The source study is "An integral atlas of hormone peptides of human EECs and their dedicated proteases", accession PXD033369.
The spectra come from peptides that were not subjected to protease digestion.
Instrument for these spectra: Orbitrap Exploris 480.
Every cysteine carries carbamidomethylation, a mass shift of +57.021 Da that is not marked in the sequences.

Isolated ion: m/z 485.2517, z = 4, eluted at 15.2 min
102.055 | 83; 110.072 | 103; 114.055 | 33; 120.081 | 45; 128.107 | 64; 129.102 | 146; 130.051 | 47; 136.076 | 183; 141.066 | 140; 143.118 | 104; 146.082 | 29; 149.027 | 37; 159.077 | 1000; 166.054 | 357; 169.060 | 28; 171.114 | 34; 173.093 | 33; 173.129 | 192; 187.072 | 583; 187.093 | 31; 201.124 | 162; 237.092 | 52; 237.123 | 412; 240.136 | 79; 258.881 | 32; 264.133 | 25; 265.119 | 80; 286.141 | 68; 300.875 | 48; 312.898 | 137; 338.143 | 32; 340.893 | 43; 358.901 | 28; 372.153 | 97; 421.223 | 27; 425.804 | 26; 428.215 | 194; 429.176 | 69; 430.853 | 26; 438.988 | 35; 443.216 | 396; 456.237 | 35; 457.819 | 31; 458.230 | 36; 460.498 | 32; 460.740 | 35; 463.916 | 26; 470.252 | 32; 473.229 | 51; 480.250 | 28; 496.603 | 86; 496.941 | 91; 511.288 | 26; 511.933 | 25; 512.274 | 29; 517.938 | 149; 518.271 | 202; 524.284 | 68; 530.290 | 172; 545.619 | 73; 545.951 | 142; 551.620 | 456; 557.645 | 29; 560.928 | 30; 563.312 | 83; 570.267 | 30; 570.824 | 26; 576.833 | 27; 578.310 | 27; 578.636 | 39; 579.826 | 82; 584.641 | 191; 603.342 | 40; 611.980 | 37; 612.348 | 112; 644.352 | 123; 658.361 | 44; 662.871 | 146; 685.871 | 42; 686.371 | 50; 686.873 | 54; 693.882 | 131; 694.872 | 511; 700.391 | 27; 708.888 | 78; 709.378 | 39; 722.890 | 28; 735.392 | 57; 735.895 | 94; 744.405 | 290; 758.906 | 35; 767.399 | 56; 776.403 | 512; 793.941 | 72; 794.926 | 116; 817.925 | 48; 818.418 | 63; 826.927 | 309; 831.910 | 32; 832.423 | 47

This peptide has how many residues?
The peptide has 17 residues.

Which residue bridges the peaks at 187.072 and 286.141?
The peaks are 99.069 apart, matching valine (V) with residue mass 99.068.

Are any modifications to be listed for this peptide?
Yes. Present: oxidation on M17.

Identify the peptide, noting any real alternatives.
1. DAVTYTEHAKRKTVTAM[Oxidation]	firm, 99%

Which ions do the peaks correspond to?
imm E	102.06
imm H	110.07
imm Y	136.08
int. AV-CO	143.12
a2+	159.08
y1+	166.05
b2-H2O+	169.06
int. AV	171.11
y2-CH4SO+	173.09
int. VT-CO	173.13
b2+	187.07
int. VT	201.12
y2+	237.09
int. TY-CO	237.12
int. TY	265.12
b3+	286.14
y3+	338.14
y13+++	517.94
y13+++ iso1	518.27
y14+++	551.62
y10-H2O++	570.82
y10++	579.83
y15+++	584.64
y11-CH4SO++	612.35
y11++	644.35
y12-CH4SO++	662.87
y12-H2O++	685.87
y12-H2O++ iso1	686.37
y12-H2O++ iso2	686.87
y12++	694.87
y13-CH4SO++	744.41
y13-H2O++	767.40
y13++	776.40
y14-CH4SO++	794.93
y14-H2O++	817.93
y14-NH3++	818.42
y14++	826.93

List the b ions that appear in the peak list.
b2 and b3.

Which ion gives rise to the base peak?
The ion observed at m/z 159.077 is a2+. It represents the first 2 residues (DA), charge 1+, minus CO.